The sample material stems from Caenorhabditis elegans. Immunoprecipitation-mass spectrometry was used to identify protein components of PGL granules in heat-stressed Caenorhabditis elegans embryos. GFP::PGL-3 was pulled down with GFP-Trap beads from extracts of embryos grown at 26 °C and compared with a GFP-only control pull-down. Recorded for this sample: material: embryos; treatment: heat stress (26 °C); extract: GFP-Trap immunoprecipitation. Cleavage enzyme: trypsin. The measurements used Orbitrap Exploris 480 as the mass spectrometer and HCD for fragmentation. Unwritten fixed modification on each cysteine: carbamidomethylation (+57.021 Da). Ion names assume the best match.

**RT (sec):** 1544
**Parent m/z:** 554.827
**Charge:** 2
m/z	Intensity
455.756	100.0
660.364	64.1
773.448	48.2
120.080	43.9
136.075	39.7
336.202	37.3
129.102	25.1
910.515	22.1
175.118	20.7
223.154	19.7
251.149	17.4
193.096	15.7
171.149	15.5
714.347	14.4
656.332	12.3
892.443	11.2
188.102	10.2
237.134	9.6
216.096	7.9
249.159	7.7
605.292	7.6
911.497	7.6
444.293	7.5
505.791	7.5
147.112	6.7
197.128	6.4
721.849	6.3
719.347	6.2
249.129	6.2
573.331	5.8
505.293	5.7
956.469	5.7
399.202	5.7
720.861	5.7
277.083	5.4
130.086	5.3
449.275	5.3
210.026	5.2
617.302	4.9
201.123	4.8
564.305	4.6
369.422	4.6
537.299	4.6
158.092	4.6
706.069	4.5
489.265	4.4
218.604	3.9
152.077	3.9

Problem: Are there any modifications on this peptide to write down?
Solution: None.

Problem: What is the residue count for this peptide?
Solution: Its length is 10 residues.

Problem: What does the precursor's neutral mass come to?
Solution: From (m/z − 1.00728) × 2 we get 1107.639 Da.

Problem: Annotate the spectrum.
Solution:
175.118,y(1) +R
444.293,y(4) +GVI
573.331,y(5) +E
660.364,y(6) +S
773.448,y(7) +I
910.515,y(8) +H
455.756,y(8) 2+
505.293,y(9) 2+ +V
336.202,b(3) +VVH
158.092,y(1)-NH3
171.149,a(2)
201.123,int IS
223.154,int HI-CO
237.134,int VH
251.149,int HI

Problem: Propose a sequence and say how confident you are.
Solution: VVHISEGVIR
Est. probability: 0.99

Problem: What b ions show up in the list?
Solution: b3.

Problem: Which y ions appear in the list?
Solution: y1, y4, y5, y6, y7, y8 and y9.

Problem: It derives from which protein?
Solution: B-related factor 1 (brf-1, A0A131MCT5), residues 247 to 256.